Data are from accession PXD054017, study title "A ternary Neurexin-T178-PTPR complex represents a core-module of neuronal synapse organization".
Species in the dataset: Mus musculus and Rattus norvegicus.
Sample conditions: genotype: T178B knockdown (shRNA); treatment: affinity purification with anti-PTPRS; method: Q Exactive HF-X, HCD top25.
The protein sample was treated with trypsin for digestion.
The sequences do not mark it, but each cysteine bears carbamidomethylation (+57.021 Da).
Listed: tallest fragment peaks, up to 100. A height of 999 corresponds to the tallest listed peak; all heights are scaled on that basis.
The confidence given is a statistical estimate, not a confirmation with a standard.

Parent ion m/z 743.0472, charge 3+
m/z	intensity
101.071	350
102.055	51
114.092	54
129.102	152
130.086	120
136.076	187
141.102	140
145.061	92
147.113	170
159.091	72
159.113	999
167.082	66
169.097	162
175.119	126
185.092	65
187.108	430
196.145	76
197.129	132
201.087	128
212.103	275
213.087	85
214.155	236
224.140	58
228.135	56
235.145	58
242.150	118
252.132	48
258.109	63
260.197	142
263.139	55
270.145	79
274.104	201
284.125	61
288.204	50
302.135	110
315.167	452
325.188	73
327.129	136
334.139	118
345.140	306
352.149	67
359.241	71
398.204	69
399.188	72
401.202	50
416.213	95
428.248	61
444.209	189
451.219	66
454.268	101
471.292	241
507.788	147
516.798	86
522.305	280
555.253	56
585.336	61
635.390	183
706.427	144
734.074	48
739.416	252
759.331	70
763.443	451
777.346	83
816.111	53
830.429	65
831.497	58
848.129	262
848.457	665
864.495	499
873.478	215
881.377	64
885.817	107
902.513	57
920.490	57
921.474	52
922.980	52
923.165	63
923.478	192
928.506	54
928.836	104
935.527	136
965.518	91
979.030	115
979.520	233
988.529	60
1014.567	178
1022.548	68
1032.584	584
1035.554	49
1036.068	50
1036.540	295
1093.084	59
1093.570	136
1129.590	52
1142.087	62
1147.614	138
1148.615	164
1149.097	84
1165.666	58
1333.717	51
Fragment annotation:
175.119	y1 +R
288.204	y2 +L
359.241	y3 +A
522.305	y4 +Y
635.390	y5 +I
706.427	y6 +A
763.443	y7 +G
864.495	y8 +T
935.527	y9 +A
1032.584	y10 +P
516.798	y10 2+
1147.614	y11 +D
1333.717	y13 +SV
145.061	b2 +SG
274.104	b3 +E
345.140	b4 +A
444.209	b5 +V
1014.567	y10-H2O
507.788	y10-H2O 2+
1129.590	y11-H2O
327.129	b4-H2O
777.346	b8-H2O
416.213	a5
242.150	int GAI
252.132	int PAT-H2O
258.109	int GEA
270.145	int PAT
284.125	int DPA
302.135	int SVD
334.139	int STY-H2O
352.149	int STY
398.204	int PATGA
399.188	int SVDP
401.202	int VSVD
451.219	int VSTY
102.055	imm E
136.076	imm Y
1148.615	y11 isotope
Interpretation: SGEAVSTYVSVDPATGAIYALR 0.99
Chemical formula: C98H155N25O34; Calculated monoisotopic mass: 2226.1168 Da; Mass error: +1.3 ppm; Share of listed intensity explained: 38%; Cleavages seen: 16 of 21; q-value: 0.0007; Observed mass: 2226.120 Da; Residues whose order the peaks leave open: S1-G2, S6-V9, S10-V11